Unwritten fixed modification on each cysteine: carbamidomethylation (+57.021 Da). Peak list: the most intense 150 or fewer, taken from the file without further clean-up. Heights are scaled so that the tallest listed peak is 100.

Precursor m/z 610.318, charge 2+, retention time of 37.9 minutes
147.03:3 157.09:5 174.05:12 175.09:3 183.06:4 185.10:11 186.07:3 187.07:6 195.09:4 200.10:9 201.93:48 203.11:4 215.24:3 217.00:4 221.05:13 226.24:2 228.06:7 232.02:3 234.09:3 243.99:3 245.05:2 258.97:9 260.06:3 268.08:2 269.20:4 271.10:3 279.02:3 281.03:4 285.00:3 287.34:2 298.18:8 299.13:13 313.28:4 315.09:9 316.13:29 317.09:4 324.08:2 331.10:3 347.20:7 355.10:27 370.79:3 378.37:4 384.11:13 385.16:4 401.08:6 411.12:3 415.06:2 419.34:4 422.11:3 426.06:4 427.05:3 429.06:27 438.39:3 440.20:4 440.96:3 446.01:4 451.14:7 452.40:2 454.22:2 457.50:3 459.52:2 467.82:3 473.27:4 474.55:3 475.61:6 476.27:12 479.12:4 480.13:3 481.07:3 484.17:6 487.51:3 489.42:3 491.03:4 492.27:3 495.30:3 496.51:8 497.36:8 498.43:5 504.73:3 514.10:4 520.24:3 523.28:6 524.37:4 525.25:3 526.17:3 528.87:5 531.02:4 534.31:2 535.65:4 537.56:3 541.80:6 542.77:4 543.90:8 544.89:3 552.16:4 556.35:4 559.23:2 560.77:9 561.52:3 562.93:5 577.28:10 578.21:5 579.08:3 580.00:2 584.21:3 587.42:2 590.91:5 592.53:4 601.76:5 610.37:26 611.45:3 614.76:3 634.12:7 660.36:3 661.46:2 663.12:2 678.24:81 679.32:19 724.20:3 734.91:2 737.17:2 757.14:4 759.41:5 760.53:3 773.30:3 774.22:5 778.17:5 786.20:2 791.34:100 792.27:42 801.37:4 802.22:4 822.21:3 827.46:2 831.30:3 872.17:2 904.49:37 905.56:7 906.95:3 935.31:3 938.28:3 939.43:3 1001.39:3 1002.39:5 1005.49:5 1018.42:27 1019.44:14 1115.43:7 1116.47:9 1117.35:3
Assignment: NSNIITTETAR 0.99
Modified residues: none
Elemental formula: C49H86N16O20
Share of listed intensity explained: 47%
Cleavages seen: 7 of 10
Protein: YycH protein (HMPREF0389_01211, D6GSX4)
Protein positions: 229-239
Observed mass: 1218.621 Da
Annotated peaks:
791.34: y7+
678.24: y6+
201.93: b2+
792.27: y7+ isotope
904.49: y8+
316.13: b3+
1018.42: y9+
429.06: b4+
679.32: y6+ isotope
1019.44: y9+ isotope
299.13: b3-NH3+
174.05: a2+
476.27: y4+
185.10: b2-NH3+
577.28: y5+
905.56: y8+ isotope
347.20: y3+
578.21: y5+ isotope
411.12: b4-H2O+

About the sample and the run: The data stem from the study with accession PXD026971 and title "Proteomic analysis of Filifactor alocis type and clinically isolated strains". Organism of origin: Filifactor alocis. Sample details: material: cells; medium: fastidious anaerobe agar; time: 3 days; extract: tryptic digest (PreOmics iST). Proteins were cut into peptides with trypsin. The instrument was Orbitrap Fusion, and the fragmentation method was HCD. Fragment m/z values are accurate only to about 0.5.